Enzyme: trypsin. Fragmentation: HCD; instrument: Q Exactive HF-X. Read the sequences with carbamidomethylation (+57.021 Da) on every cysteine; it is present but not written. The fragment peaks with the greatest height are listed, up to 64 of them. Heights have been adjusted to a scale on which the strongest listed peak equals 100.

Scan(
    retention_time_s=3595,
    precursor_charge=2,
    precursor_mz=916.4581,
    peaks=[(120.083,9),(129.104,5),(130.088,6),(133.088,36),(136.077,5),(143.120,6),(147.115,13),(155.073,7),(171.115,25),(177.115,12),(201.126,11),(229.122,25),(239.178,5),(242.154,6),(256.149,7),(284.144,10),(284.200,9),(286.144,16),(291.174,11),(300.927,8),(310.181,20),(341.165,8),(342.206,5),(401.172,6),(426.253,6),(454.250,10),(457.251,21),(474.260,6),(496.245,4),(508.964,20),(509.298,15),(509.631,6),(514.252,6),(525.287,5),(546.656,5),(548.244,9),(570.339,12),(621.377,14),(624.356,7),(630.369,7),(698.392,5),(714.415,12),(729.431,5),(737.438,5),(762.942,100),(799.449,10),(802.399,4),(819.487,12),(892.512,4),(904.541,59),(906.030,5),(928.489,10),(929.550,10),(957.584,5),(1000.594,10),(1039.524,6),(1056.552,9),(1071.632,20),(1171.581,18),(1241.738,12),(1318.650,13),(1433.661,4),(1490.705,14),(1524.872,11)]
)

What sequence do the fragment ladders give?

The precursor appears at m/z 916.4581 with charge 2+; its neutral mass is 1830.902 Da.

y-ion ladder, read starting at the C-terminus, from H2O plus a proton (19.018):
y1 147.115: +128.097 = K
y2 310.181: +163.066 = Y
y3 457.251: +147.070 = F
y4 570.339: +113.088 = L/I
y5 698.392: +128.053 = Q
y6 799.449: +101.057 = T
y7 928.489: +129.040 = E
y8 1056.552: +128.063 = Q
y9 1171.581: +115.029 = D
y10 1318.650: +147.069 = F
y12 1490.705: +172.055 = tentatively D + G, order unknown
From the end of the y ladder to the whole peptide (MH+): 341.20 = a gap of unknown composition

b-ion series, N-terminus onward, starting at 1.007 (a proton):
b2 229.122: +228.115 = tentatively D + L/I, or E + V, order unknown
b3 342.206: +113.084 = L/I
b5 514.252: +172.046 = tentatively D + G, order unknown

Partial sequence: {228.115}L{172.046}FDQETQLFYK. Leu and Ile weigh the same, so both are written L.

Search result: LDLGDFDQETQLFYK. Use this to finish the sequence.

228.115 Da is LD, whose residues add up to 228.111.
172.046 Da is GD, whose residues add up to 172.048.
Peptide mass: 1830.868 Da (calculated).

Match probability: 99%
Peaks accounted for: Imm-F at 120.083; y_1-H2O at 129.104; y_1-NH3 at 130.088; Imm-Y at 136.077; y_1 at 147.115; a_2 at 201.126; b_2 at 229.122; DLG internal at 286.144; y_2 at 310.181; b_3 at 342.206; DLGD internal at 401.172; y_3 at 457.251; b_5-H2O at 496.245; b_5 at 514.252; y_4 at 570.339; y_5 at 698.392; y_6 at 799.449; y_13^2+ at 802.399; y_7 at 928.489; y_8-NH3 at 1039.524; y_8 at 1056.552; y_9 at 1171.581; y_10 at 1318.650; y_12 at 1490.705